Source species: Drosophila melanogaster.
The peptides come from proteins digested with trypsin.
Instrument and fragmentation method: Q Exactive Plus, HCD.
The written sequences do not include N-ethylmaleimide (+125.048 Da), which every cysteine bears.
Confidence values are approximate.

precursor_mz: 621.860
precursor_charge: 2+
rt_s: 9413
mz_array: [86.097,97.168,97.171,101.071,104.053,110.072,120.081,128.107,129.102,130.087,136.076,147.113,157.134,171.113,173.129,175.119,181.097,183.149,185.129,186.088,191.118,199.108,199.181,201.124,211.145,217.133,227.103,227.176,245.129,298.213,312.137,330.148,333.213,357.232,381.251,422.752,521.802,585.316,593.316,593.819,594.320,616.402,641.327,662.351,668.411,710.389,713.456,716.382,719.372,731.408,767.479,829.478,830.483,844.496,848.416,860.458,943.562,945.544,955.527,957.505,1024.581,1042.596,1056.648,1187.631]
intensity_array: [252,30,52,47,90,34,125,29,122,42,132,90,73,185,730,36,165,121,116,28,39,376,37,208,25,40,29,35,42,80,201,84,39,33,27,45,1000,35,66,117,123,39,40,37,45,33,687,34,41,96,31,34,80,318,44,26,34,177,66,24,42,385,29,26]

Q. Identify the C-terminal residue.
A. It is lysine (K).

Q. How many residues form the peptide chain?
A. Residues: 12.

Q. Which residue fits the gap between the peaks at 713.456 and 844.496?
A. Measured gap 131.040 versus residue mass 131.040: a match to methionine (M).

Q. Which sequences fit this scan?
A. TVPTMPGLLSVK
Match confidence: very high

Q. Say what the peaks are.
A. 86.097 [Imm-L/I]; 104.053 [Imm-M]; 129.102 [y1-H2O]; 130.087 [y1-NH3]; 147.113 [y1]; 171.113 [internal GL]; 173.129 [a2]; 181.097 [internal PT-H2O]; 199.108 [internal PT]; 199.181 [internal LL-CO]; 201.124 [b2]; 227.176 [internal LL]; 312.137 [internal PTM-H2O]; 330.148 [internal PTM]; 333.213 [y3]; 357.232 [y7++]; 381.251 [internal PGLL]; 422.752 [y8++]; 521.802 [y10++]; 616.402 [y6]; 713.456 [y7]; 844.496 [y8]; 945.544 [y9]; 1024.581 [y10-H2O]; 1042.596 [y10]

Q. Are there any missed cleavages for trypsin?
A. No missed cleavages.